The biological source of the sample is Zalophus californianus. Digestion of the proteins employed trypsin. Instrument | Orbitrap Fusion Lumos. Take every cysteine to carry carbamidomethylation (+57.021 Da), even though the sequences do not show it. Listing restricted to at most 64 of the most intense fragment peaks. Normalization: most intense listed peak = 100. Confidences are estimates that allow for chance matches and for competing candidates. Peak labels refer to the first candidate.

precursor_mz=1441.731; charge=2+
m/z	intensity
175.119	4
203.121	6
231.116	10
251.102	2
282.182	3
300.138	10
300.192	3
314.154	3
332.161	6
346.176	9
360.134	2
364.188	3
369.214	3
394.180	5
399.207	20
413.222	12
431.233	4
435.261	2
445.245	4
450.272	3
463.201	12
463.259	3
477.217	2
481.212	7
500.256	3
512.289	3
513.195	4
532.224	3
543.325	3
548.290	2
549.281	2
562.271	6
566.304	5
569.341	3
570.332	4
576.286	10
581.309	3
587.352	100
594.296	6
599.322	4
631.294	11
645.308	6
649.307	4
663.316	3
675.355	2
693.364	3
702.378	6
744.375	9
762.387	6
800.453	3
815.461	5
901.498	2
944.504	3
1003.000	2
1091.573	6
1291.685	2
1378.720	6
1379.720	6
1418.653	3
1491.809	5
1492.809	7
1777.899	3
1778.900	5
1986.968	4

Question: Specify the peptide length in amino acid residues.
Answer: 26 residues long.

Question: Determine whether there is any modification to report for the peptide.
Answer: No.

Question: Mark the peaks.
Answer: 175.119 -> y1 +R, 587.352 -> y5, 702.378 -> y6 +D, 815.461 -> y7 +L, 944.504 -> y8 +E, 1091.573 -> y9 +F, 1291.685 -> y11 +SI, 1378.720 -> y12 +S, 1491.809 -> y13 +I, 1777.899 -> y16 +GND, 231.116 -> b2 +MV, 394.180 -> b3 +Y, 481.212 -> b4 +S, 594.296 -> b5 +L, 693.364 -> b6 +V, 569.341 -> y5-H2O, 1986.968 -> y18-NH3, 463.201 -> b4-H2O, 576.286 -> b5-H2O, 675.355 -> b6-H2O, 762.387 -> b7-H2O, 203.121 -> a2, 566.304 -> a5, 251.102 -> internal YS, 282.182 -> internal SLV-H2O, 300.192 -> internal SLV, 346.176 -> internal YSL-H2O, 364.188 -> internal YSL, 513.195 -> internal PEGND, 1379.720 -> y12 13C, 1492.809 -> y13 13C, 1778.900 -> y16 13C

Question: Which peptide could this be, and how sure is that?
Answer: MVYSLVSVPEGNDISSIFELDPTTLR
ID confidence: very high, 99%

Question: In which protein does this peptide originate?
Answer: Inositol 1,4,5-trisphosphate receptor (ITPR1, A0A6J2CFP8), residues 351 to 376.

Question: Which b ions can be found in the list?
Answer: b2, b3, b4, b5 and b6.